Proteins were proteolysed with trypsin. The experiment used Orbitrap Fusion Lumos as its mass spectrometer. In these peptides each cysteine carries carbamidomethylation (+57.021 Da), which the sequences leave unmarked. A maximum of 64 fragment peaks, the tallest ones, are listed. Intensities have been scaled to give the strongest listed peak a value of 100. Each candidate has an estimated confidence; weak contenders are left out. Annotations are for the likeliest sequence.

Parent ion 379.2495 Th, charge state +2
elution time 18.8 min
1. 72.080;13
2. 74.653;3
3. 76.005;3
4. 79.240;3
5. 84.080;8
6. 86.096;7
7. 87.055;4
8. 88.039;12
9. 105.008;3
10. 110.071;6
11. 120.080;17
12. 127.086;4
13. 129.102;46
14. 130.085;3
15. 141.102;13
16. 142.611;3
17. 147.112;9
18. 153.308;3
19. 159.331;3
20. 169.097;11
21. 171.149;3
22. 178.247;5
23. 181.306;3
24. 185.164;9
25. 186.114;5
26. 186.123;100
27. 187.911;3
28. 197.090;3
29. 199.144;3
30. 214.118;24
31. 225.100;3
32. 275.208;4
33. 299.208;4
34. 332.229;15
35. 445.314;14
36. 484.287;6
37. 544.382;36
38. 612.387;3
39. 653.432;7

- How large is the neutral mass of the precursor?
  The value is 756.484 Da, the product of (m/z − 1.00728) and 2.

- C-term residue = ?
  Lysine, symbol K.

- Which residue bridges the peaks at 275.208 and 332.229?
  Delta = 57.021; match: glycine (G) (residue mass 57.021).

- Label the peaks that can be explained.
  147.11 [y1 +K], 275.21 [y2 +K], 332.23 [y3 +G], 445.31 [y4 +I], 544.38 [y5 +V], 214.12 [b2 +NV], 129.10 [y1-H2O], 130.09 [y1-NH3], 197.09 [b2-NH3], 87.06 [a1], 186.12 [a2], 171.15 [internal-VV-CO], 199.14 [internal-VV], 299.21 [internal-IGK], 72.08 [imm. V], 84.08 [imm. K-NH3], 86.10 [imm. L/I]

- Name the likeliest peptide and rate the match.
  NVVIGKK (0.99)

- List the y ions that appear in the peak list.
  y1, y2, y3, y4 and y5.